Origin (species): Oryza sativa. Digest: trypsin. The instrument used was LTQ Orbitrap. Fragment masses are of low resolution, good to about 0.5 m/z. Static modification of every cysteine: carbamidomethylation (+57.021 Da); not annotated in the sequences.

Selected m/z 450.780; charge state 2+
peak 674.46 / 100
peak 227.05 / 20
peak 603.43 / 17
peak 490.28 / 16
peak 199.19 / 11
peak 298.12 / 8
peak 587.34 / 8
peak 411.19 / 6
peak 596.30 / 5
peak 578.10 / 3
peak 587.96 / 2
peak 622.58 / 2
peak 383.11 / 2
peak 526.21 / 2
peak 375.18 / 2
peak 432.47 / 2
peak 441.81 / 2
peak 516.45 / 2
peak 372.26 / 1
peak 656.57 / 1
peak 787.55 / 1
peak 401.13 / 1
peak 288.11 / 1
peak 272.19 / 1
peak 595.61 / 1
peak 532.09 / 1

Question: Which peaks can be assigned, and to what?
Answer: 288.11: y2; 375.18: y3; 490.28: y4; 603.43: y5; 674.46: y6; 227.05: b2; 298.12: b3; 411.19: b4; 526.21: b5; 596.30: b6-17; 199.19: a2; 383.11: a4; 441.81: precursor-18^2

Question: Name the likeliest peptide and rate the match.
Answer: LIAIDSLR
ID confidence: 99%
Other contenders: n/a

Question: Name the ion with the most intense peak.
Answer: At m/z 674.46: y6, corresponding to the last 6 residues (AIDSLR), charge 1+.